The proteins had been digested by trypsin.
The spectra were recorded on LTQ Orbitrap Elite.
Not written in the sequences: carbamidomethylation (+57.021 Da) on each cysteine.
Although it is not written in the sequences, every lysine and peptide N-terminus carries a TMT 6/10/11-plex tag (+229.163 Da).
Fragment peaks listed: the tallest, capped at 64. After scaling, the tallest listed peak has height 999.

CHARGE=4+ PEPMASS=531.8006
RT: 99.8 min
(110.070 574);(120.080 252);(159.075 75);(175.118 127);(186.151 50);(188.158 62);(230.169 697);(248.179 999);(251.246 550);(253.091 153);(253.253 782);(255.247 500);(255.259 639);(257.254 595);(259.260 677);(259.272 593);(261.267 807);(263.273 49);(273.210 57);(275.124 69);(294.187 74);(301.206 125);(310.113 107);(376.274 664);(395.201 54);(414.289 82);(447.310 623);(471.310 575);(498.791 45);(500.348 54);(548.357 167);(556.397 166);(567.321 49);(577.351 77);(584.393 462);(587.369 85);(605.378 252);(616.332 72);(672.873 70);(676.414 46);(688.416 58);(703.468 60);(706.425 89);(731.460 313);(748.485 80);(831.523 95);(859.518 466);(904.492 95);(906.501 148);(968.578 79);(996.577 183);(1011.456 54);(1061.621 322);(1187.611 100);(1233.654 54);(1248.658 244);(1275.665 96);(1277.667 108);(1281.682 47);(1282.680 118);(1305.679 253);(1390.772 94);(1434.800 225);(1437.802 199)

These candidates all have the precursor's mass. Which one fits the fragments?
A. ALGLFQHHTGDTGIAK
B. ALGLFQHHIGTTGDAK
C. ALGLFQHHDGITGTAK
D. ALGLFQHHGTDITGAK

Choice C (ALGLFQHHDGITGTAK). Count of matched b and y ions: 11 for A, 11 for B, 16 for C and 12 for D.

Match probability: 99%
Assignments:
- y1, 376.27
- y2, 447.31
- y3, 548.36
- y4, 605.38
- y5, 706.43
- b1, 301.21
- b2, 414.29
- b3, 471.31
- b4, 584.39
- b5, 731.46
- b6, 859.52
- b7, 996.58
- b7^2+, 498.79
- b8^2+, 567.32
- b9, 1248.66
- b10, 1305.68
- y4-H2O, 587.37
- y4-H2O^2+, 294.19
- y5-H2O, 688.42
- a1, 273.21
- a4, 556.40
- a5, 703.47
- a6, 831.52
- a7, 968.58
- internal-HDG, 310.11
- imm H, 110.07
- imm F, 120.08
- intact tag, 230.17